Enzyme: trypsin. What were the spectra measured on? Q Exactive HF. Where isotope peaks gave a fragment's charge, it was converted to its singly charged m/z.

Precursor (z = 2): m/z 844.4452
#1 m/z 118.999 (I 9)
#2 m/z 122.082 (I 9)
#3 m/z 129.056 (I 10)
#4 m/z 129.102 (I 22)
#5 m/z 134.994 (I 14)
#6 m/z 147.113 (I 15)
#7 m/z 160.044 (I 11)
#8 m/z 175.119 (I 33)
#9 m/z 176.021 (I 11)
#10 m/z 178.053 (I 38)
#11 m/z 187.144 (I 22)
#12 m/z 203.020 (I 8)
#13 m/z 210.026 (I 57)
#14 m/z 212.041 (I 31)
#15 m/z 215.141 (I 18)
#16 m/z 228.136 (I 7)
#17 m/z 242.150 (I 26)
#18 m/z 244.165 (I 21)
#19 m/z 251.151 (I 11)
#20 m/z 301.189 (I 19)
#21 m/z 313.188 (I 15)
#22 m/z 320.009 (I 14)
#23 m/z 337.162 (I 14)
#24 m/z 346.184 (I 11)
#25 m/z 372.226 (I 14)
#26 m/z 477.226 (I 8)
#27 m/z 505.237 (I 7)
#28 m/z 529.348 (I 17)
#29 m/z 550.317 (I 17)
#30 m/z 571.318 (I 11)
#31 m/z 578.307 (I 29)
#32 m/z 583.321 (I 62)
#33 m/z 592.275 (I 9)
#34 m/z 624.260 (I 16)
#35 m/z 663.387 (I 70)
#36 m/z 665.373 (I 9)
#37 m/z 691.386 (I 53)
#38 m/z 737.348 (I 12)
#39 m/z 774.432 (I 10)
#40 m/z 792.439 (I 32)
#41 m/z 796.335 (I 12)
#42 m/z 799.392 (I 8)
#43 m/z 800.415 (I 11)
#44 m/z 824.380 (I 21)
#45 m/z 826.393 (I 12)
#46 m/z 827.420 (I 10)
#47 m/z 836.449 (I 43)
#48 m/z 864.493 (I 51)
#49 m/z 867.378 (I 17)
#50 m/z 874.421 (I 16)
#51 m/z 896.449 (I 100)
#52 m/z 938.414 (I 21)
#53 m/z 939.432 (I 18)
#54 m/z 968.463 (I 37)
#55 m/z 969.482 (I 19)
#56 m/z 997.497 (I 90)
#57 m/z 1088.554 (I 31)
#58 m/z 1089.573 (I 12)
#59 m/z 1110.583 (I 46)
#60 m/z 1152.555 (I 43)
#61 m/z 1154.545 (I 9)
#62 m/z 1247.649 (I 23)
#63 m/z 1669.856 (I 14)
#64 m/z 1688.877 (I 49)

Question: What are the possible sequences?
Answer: LQAQHLTPSEPNAGPK (0.99)

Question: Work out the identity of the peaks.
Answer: y9 (896.449); y10 (997.497); y6 (583.321); b6 (691.386); y11 (1110.583); b7 (792.439); b5 (578.307); b2 (242.150); y12 (1247.649); y1-H2O (129.102); y2 (244.165); y3 (301.189); y1 (147.113); b3 (313.188); internal AQH (337.162); y4 (372.226); b7-H2O (774.432); y8 (799.392)

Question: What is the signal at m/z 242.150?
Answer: It is b2 at m/z 242.150: the first 2 residues (LQ), charge 1+.

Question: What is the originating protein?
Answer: Succinate/fumarate mitochondrial transporter (SFC1, P33303, Saccharomyces cerevisiae), residues 139 to 154.

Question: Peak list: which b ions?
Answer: b2, b3, b5, b6 and b7.

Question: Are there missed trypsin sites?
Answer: No missed cleavages.